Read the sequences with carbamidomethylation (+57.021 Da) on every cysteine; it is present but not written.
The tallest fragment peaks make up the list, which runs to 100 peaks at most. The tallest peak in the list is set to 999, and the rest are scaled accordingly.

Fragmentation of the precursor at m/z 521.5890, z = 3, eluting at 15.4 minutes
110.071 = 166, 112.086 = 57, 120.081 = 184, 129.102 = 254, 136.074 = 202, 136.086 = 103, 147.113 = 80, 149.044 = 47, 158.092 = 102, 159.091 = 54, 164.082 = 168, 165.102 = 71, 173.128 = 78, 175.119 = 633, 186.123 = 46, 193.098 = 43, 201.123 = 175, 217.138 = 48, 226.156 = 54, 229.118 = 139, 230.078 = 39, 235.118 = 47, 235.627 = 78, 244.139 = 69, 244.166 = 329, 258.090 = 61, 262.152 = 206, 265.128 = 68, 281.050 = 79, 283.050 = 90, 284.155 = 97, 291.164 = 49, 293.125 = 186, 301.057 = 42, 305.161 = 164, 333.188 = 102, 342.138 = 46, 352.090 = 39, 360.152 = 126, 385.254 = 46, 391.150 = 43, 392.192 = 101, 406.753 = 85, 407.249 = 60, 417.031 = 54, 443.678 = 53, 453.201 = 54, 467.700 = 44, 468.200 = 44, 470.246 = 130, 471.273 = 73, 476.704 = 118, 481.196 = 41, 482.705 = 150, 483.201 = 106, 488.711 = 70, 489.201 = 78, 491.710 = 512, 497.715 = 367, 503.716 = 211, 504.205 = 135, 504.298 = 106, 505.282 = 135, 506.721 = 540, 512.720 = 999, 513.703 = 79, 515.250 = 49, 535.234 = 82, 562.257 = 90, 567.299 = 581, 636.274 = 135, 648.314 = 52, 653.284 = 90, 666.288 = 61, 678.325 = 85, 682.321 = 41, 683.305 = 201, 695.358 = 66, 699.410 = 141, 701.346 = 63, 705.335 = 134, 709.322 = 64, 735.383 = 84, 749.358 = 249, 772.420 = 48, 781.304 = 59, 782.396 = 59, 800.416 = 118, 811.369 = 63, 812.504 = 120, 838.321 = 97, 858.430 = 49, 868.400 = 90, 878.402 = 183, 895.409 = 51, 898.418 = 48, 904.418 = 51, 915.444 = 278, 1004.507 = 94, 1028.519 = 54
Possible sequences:
1. KGSMMIGYQPHGTR	0.99
PTMs: none
Matched intensity: 25%
Backbone bonds with an ion: 9 of 13
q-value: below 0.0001
Protein match: Cysteine sulfinic acid decarboxylase (CSAD, A0AAA9T8U5)
Protein's organism: Bos taurus
Fragment assignments: 110.071: imm(H), 112.086: imm(R-NH3), 136.074: imm(Y), 158.092: y1-NH3, 175.119: y1, 186.123: b2, 235.627: y4²⁺, 284.155: y5²⁺, 333.188: y3, 470.246: y4, 535.234: b5, 567.299: y5, 648.314: b6, 678.325: y6-NH3, 695.358: y6, 705.335: b7, 709.322: y13-NH3²⁺, 858.430: y7, 868.400: b8, 898.418: y8-NH3, 915.444: y8, 1028.519: y9

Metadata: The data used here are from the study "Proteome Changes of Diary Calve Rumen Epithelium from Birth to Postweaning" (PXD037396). The sample was prepared from Bos taurus. Sample conditions: strain: Holstein; material: rumen epithelium. The enzyme used for digestion was trypsin. The peptide ions were fragmented by HCD; the mass spectrometer was Q Exactive HF.